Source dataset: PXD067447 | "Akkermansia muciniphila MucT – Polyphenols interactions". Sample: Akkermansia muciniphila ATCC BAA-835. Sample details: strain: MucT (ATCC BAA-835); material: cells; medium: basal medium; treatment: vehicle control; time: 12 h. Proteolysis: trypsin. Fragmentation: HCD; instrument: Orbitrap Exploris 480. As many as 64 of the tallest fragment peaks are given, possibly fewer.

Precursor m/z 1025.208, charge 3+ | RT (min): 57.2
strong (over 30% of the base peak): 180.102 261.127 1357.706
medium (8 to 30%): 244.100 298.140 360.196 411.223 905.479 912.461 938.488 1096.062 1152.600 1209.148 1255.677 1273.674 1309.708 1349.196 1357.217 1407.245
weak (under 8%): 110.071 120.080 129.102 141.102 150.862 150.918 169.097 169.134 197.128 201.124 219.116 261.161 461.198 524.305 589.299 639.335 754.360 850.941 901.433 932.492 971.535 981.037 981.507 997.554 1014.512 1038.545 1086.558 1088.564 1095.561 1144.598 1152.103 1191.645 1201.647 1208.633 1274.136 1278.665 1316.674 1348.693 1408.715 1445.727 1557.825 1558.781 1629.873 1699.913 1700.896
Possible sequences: {"IM(+15.99)VPAEILDDFIAALQ(+0.98)DIRETLKQQGE": "85%"}
Share of listed intensity explained: 66%
Bonds covered: 18 of 26
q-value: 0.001
Source protein: PUR-alpha/beta/gamma DNA/RNA-binding (Amuc_2038, B2UP77)
Organism: Akkermansia muciniphila
Residues the ladder does not order: I1-M2, P4-A5, F11-I12, E20-L22, Q24-E27
Fragment matches:
ion	m/z
imm F	120.080
int. PA-CO	141.102
int. PA	169.097
b2-CH4SO+	197.128
b2+	261.127
int. FI	261.161
int. PAE	298.140
b3+	360.196
y4+	461.198
y5+	589.299
int. PAEILD	639.335
y15++	850.941
y24+++	905.479
y8+	932.492
y17++	981.037
y18++	1038.545
y9+	1088.564
b10-H2O+	1095.561
y19++	1096.062
y20++	1152.600
y10+	1201.647
y21++	1209.148
y22++	1273.674
b12-CH4SO+	1309.708
y11+	1316.674
y24-H2O++	1348.693
y24-NH3++	1349.196
y24++	1357.706
y25++	1407.245
y12+	1445.727
y13+	1558.781
y14+	1629.873
y15+	1700.896